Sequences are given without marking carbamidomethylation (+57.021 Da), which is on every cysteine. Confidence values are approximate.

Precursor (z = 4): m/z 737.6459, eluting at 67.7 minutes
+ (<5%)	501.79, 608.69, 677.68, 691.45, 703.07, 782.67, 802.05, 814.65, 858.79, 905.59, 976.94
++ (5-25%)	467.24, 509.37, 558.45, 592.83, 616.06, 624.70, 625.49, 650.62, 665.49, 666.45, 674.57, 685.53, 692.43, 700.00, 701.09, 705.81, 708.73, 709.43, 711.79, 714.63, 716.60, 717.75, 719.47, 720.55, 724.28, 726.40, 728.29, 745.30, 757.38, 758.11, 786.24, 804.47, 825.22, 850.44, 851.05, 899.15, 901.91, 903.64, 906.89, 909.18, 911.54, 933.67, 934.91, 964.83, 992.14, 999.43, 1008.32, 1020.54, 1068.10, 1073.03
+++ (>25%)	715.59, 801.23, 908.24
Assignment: DTSRSGSIESIDVSLTDLRTVIQEVVK
Confidence: 0.99
Alternative assignments: none in contention
Modifications: none; Formula: C124H215N35O47; Monoisotopic mass: 2946.5510 Da; Error: +1.2 ppm; Observed mass: 2946.554 Da
Annotated peaks:
650.62,y11++
665.49,b13-H2O++
674.57,b13++
691.45,b7
701.09,y12++
715.59,y6
716.60,y6 13C
745.30,b21+++
757.38,y13++
801.23,y14++
804.47,b8
814.65,y7
825.22,b16++
850.44,y15++
908.24,y16++
911.54,y25+++
964.83,y17++
1008.32,y18++ or b19-H2O++
1020.54,b10

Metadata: Biological source: Bacillus subtilis subsp. subtilis str. 168. Sample details: strain: 168 trp+; material: cells (intracellular proteins); extract: Lys-C digest; method: LTQ Orbitrap Elite, CID. The experiment used CID for fragmentation. Fragment masses are of low resolution, good to about 0.5 m/z.